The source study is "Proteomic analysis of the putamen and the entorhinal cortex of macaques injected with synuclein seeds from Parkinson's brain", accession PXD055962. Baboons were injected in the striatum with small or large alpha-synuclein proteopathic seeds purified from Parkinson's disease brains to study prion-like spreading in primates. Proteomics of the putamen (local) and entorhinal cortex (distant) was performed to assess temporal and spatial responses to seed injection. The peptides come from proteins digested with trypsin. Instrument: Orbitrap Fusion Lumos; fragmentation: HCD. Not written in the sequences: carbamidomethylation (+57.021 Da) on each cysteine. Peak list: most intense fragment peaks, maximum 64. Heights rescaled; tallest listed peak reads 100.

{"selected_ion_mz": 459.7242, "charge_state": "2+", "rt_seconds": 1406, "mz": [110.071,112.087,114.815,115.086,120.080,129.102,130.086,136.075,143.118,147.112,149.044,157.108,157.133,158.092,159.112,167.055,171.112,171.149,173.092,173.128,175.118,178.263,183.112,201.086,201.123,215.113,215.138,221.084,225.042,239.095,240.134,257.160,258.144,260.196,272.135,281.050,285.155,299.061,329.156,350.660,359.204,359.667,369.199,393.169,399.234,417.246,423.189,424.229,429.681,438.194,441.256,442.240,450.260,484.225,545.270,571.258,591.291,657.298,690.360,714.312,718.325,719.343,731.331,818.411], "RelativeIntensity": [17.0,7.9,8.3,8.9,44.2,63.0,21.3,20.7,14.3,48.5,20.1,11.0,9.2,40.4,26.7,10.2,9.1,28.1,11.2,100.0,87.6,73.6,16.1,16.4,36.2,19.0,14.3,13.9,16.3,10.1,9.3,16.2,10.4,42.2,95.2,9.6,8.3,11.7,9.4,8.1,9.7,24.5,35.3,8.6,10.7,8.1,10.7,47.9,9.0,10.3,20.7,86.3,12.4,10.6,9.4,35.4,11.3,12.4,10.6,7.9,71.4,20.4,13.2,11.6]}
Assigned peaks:
mz,ion
110.071,H immonium
112.087,R-NH3 immonium
120.080,F immonium
157.108,y1-H2O
158.092,y1-NH3
173.128,a2
175.118,y1
183.112,b2-H2O
201.123,b2
215.113,y2-NH3
350.660,y6-H2O++
359.667,y6++
369.199,y3
484.225,y4
571.258,y5
718.325,y6
First choice: SLFSDHGR
Confidence in the match: near certain, 99%
Modified residues: none
Chemical formula: C39H59N13O13
Intensity explained: 36%
From protein: Histamine N-methyltransferase (A0A2I3LYC6)
Residues: 7-14
Order taken from the database: S1-L2, H6-G7